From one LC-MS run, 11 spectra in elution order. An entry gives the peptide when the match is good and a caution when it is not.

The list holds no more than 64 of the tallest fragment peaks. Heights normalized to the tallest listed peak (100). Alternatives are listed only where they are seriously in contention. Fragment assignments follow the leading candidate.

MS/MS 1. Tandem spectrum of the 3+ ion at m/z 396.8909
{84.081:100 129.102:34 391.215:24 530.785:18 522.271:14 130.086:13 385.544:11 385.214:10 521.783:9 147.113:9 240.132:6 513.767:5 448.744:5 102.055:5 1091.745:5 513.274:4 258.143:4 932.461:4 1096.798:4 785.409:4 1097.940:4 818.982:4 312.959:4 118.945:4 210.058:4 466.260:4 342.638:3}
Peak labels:
  147.113 y1+
  932.461 y9+
  530.785 y10++
  129.102 b2++
  521.783 b10++
  130.086 y1-NH3+
  522.271 y10-NH3++
  391.215 precursor-NH3+++
  84.081 immonium K-NH3
  102.055 immonium E
Match: KKADGTEVNVK
Probability: 60%
Alternative assignments: another sequence or form (prob. 40%)

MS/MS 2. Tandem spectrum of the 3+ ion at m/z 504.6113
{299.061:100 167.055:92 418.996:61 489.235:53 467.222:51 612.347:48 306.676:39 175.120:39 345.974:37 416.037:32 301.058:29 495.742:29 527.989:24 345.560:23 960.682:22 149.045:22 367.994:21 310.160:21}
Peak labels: none
Match: none found

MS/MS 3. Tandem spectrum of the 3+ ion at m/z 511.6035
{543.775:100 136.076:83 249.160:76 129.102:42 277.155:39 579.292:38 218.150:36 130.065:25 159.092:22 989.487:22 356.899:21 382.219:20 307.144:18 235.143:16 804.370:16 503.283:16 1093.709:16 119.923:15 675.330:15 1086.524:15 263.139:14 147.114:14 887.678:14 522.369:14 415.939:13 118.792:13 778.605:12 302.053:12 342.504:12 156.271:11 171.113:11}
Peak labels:
  147.114 y1+
  218.150 y2+
  503.283 y5+
  675.330 y7+
  804.370 y8+
  989.487 y10+
  1086.524 y11+
  543.775 y11++
  579.292 y12++
  277.155 b2+
  129.102 y1-H2O+
  249.160 a2+
  171.113 VA internal
  235.143 YV-CO internal
  263.139 YV internal
  136.076 immonium Y
Match: IYVAPGKEGDVGEAK
Probability: 99%
PTMs: none
Formula: C68H109N17O23
Backbone bonds with an ion: 9 of 14
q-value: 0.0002

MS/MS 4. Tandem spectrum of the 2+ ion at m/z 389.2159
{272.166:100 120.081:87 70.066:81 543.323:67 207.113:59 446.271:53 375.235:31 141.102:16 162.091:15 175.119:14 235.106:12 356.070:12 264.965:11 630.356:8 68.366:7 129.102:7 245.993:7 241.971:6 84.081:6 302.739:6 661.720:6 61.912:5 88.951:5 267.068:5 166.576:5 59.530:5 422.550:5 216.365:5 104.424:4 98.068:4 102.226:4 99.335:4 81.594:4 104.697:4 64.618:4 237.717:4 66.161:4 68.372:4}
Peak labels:
  175.119 y1+
  375.235 y3+
  446.271 y4+
  543.323 y5+
  272.166 y5++
  630.356 y6+
  235.106 b2+
  207.113 a2+
  70.066 immonium P
  120.081 immonium F
Match: FSPASLR
Probability: 85%
Alternative assignments: another sequence or form (prob. 15%)
PTMs: none
Formula: C35H56N10O10
Backbone bonds with an ion: 5 of 6
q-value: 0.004

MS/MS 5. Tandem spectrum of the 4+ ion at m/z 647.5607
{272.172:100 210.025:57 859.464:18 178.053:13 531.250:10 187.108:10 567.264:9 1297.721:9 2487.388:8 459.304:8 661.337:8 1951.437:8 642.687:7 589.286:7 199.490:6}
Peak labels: none
Match: no reliable match

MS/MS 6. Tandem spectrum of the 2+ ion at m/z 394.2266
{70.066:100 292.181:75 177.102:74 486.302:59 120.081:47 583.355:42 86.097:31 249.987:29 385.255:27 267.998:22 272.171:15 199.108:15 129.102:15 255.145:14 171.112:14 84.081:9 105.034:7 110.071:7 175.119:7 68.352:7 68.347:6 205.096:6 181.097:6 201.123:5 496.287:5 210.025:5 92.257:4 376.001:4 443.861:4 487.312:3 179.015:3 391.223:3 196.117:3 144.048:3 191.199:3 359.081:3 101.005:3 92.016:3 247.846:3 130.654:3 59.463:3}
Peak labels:
  175.119 y1+
  272.171 y2+
  385.255 y3+
  486.302 y4+
  583.355 y5+
  292.181 y5++
  205.096 b2+
  255.145 y2-NH3+
  177.102 a2+
  171.112 PT-CO internal
  181.097 PT-H2O internal
  199.108 PT internal
  70.066 immonium P
  86.097 immonium L/I
  120.081 immonium F
Match: GFPTIPR
Probability: 85%
Alternative assignments: another sequence or form (prob. 15%)
PTMs: none
Formula: C37H58N10O9
Backbone bonds with an ion: 5 of 6
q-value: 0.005

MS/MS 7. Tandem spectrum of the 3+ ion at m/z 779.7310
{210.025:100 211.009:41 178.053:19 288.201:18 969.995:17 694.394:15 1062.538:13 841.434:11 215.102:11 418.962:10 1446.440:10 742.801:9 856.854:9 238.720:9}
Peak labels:
  288.201 y2+
  841.434 y15++
  969.995 y17++
  215.102 b2+
Match: DVALQEASHGEQRTVEALDLR
Probability: 60%
Alternative assignments: another sequence or form (prob. 40%)

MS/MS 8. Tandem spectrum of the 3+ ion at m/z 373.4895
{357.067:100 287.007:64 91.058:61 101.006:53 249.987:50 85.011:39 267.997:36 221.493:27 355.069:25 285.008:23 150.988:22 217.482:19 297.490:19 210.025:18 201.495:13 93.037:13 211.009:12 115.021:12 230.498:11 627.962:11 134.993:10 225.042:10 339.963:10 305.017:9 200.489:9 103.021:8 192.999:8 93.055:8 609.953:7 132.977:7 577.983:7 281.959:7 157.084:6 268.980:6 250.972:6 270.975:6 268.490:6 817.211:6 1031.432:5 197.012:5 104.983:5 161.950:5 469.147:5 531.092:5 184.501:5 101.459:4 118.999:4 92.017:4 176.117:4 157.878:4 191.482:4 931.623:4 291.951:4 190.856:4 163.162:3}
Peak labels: none
Match: no reliable match

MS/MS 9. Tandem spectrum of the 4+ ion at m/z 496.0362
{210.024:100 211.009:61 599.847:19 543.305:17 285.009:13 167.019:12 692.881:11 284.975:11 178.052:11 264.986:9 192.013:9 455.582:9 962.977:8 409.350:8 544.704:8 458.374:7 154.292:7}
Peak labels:
  543.305 y9++
  599.847 y10++
  692.881 y11++
Match: TVVPLSWLEQLRSPSLR
Probability: 60%
Alternative assignments: another sequence or form (prob. 40%)

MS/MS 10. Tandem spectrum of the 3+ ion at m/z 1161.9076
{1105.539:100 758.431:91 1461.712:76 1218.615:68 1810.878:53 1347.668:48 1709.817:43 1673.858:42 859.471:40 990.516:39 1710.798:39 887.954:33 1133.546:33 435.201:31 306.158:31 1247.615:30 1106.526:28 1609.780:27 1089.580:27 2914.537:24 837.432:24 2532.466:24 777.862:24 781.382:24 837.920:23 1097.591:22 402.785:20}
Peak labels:
  306.158 y2+
  435.201 y3+
  758.431 y6+
  859.471 y7+
  990.516 y8+
  1105.539 y9+
  1218.615 y10+
  1347.668 y11+
  1461.712 y12+
  1709.817 y14+
  1810.878 y15+
  1097.591 b10+
  1673.858 b15+
  837.432 b15++
  887.954 b16++
  1133.546 b20++
  1247.615 b22++
Match: IADRLKASQNTC(cam)AMLTTFNEIDMTPLIEMR
Probability: 90%
PTMs: carbamidomethylation on C12
Formula: C147H247N41O48S4
Backbone bonds with an ion: 12 of 29
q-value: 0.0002

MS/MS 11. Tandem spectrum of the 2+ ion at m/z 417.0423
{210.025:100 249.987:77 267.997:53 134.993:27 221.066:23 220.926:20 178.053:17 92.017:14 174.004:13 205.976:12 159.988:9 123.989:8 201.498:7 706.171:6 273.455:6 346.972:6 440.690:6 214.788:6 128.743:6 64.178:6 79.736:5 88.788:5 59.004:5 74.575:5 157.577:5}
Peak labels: none
Match: no confident match

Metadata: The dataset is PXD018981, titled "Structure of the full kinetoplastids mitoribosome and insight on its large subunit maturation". Species in the dataset: Leishmania tarentolae and Trypanosoma cruzi cruzi. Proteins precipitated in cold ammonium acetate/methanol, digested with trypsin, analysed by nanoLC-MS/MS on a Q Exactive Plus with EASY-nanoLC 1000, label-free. Cleavage enzyme: trypsin.